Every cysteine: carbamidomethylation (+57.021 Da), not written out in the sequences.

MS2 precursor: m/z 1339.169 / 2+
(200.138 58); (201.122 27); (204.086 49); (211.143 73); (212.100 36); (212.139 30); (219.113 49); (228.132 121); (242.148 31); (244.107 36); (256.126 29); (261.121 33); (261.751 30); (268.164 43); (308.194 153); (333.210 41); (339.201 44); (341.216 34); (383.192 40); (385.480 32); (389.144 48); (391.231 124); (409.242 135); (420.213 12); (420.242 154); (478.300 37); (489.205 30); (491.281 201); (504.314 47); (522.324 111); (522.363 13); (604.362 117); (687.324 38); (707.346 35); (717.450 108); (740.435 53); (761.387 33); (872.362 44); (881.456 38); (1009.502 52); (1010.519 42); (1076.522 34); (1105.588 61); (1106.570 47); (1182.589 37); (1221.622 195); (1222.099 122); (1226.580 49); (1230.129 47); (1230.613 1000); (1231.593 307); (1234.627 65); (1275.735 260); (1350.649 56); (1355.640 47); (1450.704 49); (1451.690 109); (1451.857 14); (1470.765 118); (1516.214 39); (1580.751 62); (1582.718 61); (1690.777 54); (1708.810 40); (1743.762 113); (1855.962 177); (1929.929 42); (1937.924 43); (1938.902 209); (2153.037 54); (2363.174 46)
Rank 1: FAPPLTITEQETDECLDIIASSVK
P(correct): 0.90
Competing matches: none in contention
PTMs: only the fixed ones; Chemical formula: C117H189N27O42S; Bonds covered: 11 of 23; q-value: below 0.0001; Source protein: Ornithine aminotransferase (PTTT1_LOCUS13714, A0A8J9SIF5); Residues: 201-224; Species: Phaeodactylum tricornutum; Neutral mass: 2676.323 Da; Order not shown by the fragments: F1-A2, P3-L5, T6-I7, T8-E11, T12-D13, C15-D17, S22-K24
Identified fragments: 219.113 [b2] | 308.194 [PPL internal] | 333.210 [y3] | 409.242 [PPLT internal] | 420.242 [y4] | 491.281 [y5] | 522.324 [PPLTI internal] | 604.362 [y6] | 717.450 [y7] | 740.435 [b7] | 1076.522 [y19^2+] | 1105.588 [y10] | 1221.622 [y22-NH3^2+] | 1230.129 [y22^2+] | 1234.627 [y11] | 1450.704 [y13] | 1690.777 [y15-NH3] | 1937.924 [y17]

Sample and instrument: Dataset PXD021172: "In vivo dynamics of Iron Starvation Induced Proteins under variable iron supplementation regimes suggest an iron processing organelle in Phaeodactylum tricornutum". Source species: Phaeodactylum tricornutum. Conditions of this sample: material: cells. Enzyme: trypsin. Spectra were acquired on Q Exactive Plus.